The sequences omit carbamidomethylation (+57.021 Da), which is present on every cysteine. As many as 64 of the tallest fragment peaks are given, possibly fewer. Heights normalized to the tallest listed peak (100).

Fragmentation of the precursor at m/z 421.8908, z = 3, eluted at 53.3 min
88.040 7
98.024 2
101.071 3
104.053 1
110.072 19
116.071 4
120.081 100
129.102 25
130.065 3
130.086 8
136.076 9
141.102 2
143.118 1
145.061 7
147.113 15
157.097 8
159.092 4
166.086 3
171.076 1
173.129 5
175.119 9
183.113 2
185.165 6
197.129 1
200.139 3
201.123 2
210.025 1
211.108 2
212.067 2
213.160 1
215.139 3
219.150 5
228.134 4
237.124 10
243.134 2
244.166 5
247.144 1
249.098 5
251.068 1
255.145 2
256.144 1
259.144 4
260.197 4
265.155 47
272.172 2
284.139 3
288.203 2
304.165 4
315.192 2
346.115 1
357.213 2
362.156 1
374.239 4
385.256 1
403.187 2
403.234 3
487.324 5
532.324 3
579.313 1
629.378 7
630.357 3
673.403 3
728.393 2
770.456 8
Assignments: 129.102 y1-H2O; 110.072 immonium H; 147.113 y1; 130.086 y1-NH3; 770.456 y6; 244.166 y4++; 487.324 y4; 260.197 y2; 374.239 y3; 159.092 immonium W; 101.071 immonium Q; 673.403 y5; 212.067 b2-NH3; 357.213 y3-NH3
Leading candidate: NNQHPWLNIK - confident
Theoretical neutral mass: 1262.6520 Da | Mass error: -1.1 ppm | Backbone bonds with an ion: 6 of 9 | Measured neutral mass: 1262.651 Da | Stretches of unproven order: N1-H4

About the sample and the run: The proteins were cleaved with trypsin. The spectra were recorded on Q Exactive.